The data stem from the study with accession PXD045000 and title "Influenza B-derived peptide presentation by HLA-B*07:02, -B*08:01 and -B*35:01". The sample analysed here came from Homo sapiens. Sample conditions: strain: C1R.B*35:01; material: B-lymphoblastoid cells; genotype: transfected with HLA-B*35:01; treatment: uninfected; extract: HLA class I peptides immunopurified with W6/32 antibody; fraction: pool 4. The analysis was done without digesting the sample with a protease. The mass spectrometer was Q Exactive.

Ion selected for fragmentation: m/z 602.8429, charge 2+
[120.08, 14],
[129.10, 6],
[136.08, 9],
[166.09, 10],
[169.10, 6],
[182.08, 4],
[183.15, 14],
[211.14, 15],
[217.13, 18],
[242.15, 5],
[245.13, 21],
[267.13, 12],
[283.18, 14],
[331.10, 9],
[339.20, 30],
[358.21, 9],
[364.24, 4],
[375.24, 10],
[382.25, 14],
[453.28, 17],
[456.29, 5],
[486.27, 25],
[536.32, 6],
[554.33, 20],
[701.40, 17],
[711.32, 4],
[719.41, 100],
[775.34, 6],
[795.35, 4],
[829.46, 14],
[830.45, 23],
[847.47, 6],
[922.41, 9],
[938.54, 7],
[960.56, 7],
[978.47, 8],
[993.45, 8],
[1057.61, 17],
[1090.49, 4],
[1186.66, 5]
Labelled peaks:
* 166.09 = y1
* 267.13 = y2
* 719.41 = y7
* 847.47 = y8
* 960.56 = y9
* 1057.61 = y10
* 245.13 = b2
* 358.21 = b3
* 486.27 = b4
* 938.54 = b9
* 701.40 = y7-H2O
* 829.46 = y8-H2O
* 830.45 = y8-NH3
* 217.13 = a2
* 242.15 = int(LQ)
* 283.18 = int(PGK)
* 339.20 = int(PLQ)
* 382.25 = int(PGKV)
* 453.28 = int(PGKVA)
* 554.33 = int(PGKVAT)
Potential peptides:
* FPLQPGKVATF (prob. 99%)
Elemental formula: C59H89N13O14
Theoretical neutral mass: 1203.6652 Da
Precursor error: +5.0 ppm
Share of listed intensity explained: 72%
Backbone bonds with an ion: 6 of 10
Taxon: Homo sapiens
Neutral mass: 1203.671 Da
Order not shown by the fragments: P5-A9
Likely also present: LPAFLDNHNY, 2+, precursor 602.30. Ions: y1 182.08, b2 211.14, y6 775.34, y7 922.41, y8 993.45, y9 1090.49